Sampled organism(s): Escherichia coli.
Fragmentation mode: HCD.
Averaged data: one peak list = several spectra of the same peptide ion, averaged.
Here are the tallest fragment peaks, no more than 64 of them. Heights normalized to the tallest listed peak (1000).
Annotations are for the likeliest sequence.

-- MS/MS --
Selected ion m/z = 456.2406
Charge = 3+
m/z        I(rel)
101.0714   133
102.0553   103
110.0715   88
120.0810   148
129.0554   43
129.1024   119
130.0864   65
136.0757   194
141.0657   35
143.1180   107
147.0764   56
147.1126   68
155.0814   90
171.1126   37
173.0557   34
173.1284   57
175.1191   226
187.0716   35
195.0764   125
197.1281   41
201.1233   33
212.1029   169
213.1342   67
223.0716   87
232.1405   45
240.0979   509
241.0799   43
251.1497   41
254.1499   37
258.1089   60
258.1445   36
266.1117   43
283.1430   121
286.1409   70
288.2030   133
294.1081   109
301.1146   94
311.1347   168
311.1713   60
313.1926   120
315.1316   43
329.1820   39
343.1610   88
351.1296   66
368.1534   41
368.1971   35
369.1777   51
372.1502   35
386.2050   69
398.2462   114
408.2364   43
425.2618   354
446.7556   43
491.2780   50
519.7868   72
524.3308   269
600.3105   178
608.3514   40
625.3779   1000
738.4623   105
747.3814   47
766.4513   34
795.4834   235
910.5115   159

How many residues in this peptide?
13 residues in total.

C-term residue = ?
Arginine, R.

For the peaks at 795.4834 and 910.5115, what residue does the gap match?
The interval measures 115.0281 and matches aspartate (D), residue mass 115.0269.

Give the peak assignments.
y1 +R at 175.12; y2 +L at 288.20; y3 +H at 425.26; y3^2 at 213.13; y4 +V at 524.33; y5 +T at 625.38; y5^2 at 313.19; y6 +I at 738.46; y7 +G at 795.48; y7^2 at 398.25; y8 +D at 910.51; y9^2 +A at 491.28; y10^2 +G at 519.79; b2 +EQ at 258.11; y3-17 at 408.24; y5-17 at 608.35; y8-18^2 at 446.76; b2-18 at 240.10; b2-17 at 241.08; b3-18 at 311.13; b4-18 at 368.15; a1 at 102.06; internal GI-28 at 143.12; internal GI at 171.11; internal DG at 173.06; internal TV-28 at 173.13; internal AD at 187.07; internal TV at 201.12; internal HL at 251.15; internal DGI at 286.14; internal GADG at 301.11; internal AGAD at 315.13; Q immonium at 101.07; H immonium at 110.07

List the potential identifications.
* EQAGADGITVHLR, probability 0.99

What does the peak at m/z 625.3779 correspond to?
m/z 625.3779: y5, the last 5 residues (TVHLR), charge 1+.

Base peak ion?
m/z 625.3779: y5, the last 5 residues (TVHLR), charge 1+.